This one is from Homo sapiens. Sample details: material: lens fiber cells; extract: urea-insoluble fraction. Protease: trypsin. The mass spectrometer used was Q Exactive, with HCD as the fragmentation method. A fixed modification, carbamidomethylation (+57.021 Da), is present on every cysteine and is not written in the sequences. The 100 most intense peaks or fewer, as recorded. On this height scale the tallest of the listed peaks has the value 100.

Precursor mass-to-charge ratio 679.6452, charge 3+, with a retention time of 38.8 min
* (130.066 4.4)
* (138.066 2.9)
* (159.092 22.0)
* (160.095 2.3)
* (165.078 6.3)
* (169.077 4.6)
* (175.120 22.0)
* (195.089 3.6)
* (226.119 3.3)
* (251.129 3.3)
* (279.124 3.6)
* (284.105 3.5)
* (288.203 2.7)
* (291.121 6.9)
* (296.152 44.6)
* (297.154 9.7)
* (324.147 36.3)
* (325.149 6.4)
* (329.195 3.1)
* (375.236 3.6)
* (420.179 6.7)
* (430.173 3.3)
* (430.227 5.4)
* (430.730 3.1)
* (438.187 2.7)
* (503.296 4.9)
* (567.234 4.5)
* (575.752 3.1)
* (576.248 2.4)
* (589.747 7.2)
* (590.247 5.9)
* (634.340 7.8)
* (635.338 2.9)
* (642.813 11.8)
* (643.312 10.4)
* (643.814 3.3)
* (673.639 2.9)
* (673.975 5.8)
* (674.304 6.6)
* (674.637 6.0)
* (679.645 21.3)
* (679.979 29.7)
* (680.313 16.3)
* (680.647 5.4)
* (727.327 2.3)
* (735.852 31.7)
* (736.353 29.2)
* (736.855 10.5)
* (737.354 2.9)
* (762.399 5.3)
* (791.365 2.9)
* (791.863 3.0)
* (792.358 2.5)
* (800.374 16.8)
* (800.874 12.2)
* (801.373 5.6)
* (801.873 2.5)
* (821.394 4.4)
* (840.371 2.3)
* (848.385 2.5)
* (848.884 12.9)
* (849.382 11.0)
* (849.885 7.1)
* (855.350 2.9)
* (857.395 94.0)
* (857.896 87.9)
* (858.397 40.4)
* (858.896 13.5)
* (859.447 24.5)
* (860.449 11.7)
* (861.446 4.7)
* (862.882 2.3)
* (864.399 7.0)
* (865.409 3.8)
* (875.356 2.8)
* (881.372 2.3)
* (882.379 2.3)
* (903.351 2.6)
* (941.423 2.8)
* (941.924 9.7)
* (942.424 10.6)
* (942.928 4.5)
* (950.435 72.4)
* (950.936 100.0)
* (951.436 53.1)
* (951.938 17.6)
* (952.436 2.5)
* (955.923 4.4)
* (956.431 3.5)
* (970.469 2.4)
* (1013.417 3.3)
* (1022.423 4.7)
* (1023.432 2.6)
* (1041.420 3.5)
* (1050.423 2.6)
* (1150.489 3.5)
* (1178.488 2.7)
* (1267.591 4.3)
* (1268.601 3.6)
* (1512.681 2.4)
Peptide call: no confident match